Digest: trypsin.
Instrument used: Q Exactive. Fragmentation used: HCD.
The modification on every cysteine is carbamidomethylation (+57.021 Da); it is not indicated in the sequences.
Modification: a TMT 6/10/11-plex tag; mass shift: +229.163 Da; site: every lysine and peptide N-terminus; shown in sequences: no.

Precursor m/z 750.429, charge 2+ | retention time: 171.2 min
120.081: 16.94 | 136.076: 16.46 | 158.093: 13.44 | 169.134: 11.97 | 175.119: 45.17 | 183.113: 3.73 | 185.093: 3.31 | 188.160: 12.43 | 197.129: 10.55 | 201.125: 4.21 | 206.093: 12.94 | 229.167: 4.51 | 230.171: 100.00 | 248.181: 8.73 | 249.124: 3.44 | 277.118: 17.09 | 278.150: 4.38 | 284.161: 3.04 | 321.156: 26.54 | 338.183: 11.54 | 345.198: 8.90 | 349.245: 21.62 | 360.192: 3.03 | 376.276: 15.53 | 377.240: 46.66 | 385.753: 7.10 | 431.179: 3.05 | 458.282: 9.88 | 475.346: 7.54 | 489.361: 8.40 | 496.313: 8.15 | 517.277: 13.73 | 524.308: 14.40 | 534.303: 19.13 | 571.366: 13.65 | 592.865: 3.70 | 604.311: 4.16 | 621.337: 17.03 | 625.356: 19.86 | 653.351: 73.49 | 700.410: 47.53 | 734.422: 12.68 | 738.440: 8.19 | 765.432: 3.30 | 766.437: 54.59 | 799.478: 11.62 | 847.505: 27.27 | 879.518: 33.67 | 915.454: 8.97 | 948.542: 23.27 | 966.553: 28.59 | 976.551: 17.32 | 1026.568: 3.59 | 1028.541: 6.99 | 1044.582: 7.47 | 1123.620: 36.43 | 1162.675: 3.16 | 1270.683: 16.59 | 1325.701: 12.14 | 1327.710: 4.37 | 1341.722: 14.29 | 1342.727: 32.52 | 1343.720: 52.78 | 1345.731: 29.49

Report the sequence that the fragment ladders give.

Precursor neutral mass is 1498.843 Da (m/z 750.429, charge state 2+).

y ladder (C-terminus first), start = water + proton (19.018):
y1 175.119: +156.101 = R
y2 338.183: +163.064 = Y
y4 534.303: +196.120 = perhaps P + V (order unknown)
y5 621.337: +87.034 = S
y6 734.422: +113.085 = L/I
y7 847.505: +113.083 = L/I
y8 976.551: +129.046 = E
y9 1123.620: +147.069 = F
Difference between MH+ and the last y ion: 376.23 = F with the terminal +229.16

b ladder as read from the N-terminus, with a proton (1.007) as the base:
b1 377.240: +376.233 = F with the terminal +229.16
b2 524.308: +147.068 = F
b3 653.351: +129.043 = E
b4 766.437: +113.086 = L/I
b5 879.518: +113.081 = L/I
b6 966.553: +87.035 = S
b8 1162.675: +196.122 = perhaps P + V (order unknown)
From the end of the b ladder to the whole peptide (MH+, less water): 319.17 = perhaps R + Y (order unknown)

These steps get as far as FFELLS[196.122]YR, leaving the gaps open. L = Leu or Ile.

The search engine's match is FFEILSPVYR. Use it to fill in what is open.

196.122 = PV (calculated 196.121)
Total: 1498.839 Da calculated, 1498.843 Da from the precursor.

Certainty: 99%
Interpreted peaks: y1 = 175.119 | y2 = 338.183 | y4 = 534.303 | y5 = 621.337 | y6 = 734.422 | y7 = 847.505 | y8 = 976.551 | y9 = 1123.620 | b1 = 377.240 | b2 = 524.308 | b3 = 653.351 | b4 = 766.437 | b5 = 879.518 | b6 = 966.553 | b8 = 1162.675 | y1-NH3 = 158.093 | y2-NH3 = 321.156 | y4-NH3 = 517.277 | y5-NH3 = 604.311 | b6-H2O = 948.542 | a1 = 349.245 | a2 = 496.313 | a3 = 625.356 | a4 = 738.440 | internal PV-CO = 169.134 | internal LS-H2O = 183.113 | internal SP = 185.093 | internal PV = 197.129 | internal LS = 201.125 | internal FE-CO = 249.124 | internal FE = 277.118 | internal SPV = 284.161 | internal PVY = 360.192 | F immonium = 120.081 | Y immonium = 136.076 | cleaved tag = 230.171